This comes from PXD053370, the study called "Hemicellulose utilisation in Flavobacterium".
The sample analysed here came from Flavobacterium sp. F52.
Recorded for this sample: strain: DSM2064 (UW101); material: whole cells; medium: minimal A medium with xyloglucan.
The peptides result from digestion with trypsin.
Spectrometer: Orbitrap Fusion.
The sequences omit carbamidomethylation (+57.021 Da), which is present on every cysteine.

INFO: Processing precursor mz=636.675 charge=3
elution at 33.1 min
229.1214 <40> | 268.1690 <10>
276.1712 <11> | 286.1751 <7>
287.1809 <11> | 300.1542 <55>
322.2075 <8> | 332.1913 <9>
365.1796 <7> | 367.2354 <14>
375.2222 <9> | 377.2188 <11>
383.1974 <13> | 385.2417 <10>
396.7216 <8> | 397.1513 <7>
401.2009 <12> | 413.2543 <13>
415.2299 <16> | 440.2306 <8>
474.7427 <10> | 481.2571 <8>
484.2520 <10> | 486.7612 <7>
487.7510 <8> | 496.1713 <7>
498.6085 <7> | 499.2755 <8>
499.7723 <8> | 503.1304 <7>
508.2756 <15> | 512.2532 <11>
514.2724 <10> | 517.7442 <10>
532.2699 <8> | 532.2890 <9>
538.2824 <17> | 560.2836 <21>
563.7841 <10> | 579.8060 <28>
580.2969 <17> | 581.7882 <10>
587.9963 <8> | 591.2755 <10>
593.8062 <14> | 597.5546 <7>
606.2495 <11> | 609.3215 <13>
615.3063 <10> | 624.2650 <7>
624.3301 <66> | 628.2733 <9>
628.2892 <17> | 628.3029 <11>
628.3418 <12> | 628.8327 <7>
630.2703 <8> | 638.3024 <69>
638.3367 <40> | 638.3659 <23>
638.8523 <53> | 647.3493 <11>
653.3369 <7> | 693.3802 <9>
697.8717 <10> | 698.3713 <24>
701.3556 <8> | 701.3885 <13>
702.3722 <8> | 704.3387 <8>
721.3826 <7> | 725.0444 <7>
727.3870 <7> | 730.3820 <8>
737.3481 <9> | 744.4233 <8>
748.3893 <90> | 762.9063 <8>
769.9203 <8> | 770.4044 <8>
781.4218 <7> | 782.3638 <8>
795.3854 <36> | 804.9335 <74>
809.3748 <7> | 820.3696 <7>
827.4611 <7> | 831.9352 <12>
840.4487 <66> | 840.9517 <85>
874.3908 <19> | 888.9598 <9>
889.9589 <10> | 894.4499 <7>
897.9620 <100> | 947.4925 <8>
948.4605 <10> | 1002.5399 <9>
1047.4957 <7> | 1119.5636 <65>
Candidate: IDALTFKPQVGEAYEVK (0.99)
Molecular formula: C88H138N20O27
Theoretical neutral mass: 1907.0040 Da
Intensity explained: 47%
Precursor neutral mass: 1907.003 Da
Peak annotations: 229.12 b2; 276.17 int(FK); 286.18 int(ALT); 300.15 b3; 375.22 y3; 377.22 int(TFK); 401.20 int(DALT); 499.28 b9-NH3^2; 499.77 b9-NH3^2 M+1; 538.28 y4; 560.28 y10^2; 609.32 y5; 624.33 y11^2; 697.87 y12^2; 748.39 y13^2; 795.39 y7; 804.93 y14^2; 840.45 y15^2; 840.95 y15^2 M+1; 888.96 y16-H2O^2; 894.45 y8; 897.96 y16^2; 1119.56 y10